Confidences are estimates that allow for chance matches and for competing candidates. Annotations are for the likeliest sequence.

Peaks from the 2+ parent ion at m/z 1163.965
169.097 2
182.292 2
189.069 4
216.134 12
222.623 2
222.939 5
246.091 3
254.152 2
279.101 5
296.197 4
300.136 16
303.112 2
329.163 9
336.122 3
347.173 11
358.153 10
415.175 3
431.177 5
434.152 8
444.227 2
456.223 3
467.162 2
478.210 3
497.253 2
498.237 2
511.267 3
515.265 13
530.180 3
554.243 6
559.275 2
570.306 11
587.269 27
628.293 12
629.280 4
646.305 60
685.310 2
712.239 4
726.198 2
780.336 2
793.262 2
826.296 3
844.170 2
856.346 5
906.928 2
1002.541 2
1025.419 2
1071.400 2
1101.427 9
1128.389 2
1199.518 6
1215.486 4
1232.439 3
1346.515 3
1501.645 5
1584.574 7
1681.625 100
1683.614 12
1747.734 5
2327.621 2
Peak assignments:
y2 +ME	279.10
y3 +G	336.12
y4 +M	467.16
y7 +MGG	712.24
y9 +GG	826.30
y13	1128.39
y19	1584.57
y20 +P	1681.63
b2 +SK	216.13
b3 +M	347.17
b4 +P	444.23
b5 +A	515.27
b6 +M	646.31
b17	1501.65
b3-H2O	329.16
b5-H2O	497.25
b5-NH3	498.24
b6-H2O	628.29
b6-NH3	629.28
internal PA	169.10
internal GM	189.07
internal GGM	246.09
internal MPA	300.14
internal GGGM	303.11
internal MPAM	431.18
Putative peptide: SKMPAMPPGGGGMGGGMGGMGGMGME
Chance of being right: 90%
Other contenders: n/a
Modifications: none | Elemental formula: C91H151N27O30S7 | Calculated mass: 2325.9165 Da | Matched intensity: 65% | Backbone bonds with an ion: 12 of 25 | Source protein: Archaeal thermosome (ths5, A0A060HJE7) | Residues: 532-557 | Organism: Nitrososphaera viennensis | Observed mass: 2325.915 Da

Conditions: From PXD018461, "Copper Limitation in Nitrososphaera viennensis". The sample comes from Nitrososphaera viennensis EN76. The study examines how the soil ammonia-oxidizing archaeon Nitrososphaera viennensis responds to copper limitation induced by the chelator TETA. Transcriptomics compared copper-limited and copper-replete cultures. Proteomics covered only two copper-limited cultures harvested on day 13, with no control proteomes. The sample: strain: EN76; material: cells; treatment: copper limitation (TETA chelator); time: 13 days; extract: TRIzol protein extract. Proteins were digested with trypsin. Spectrometer: Q Exactive Plus. The software merged each recognised isotope cluster into one peak at charge 1.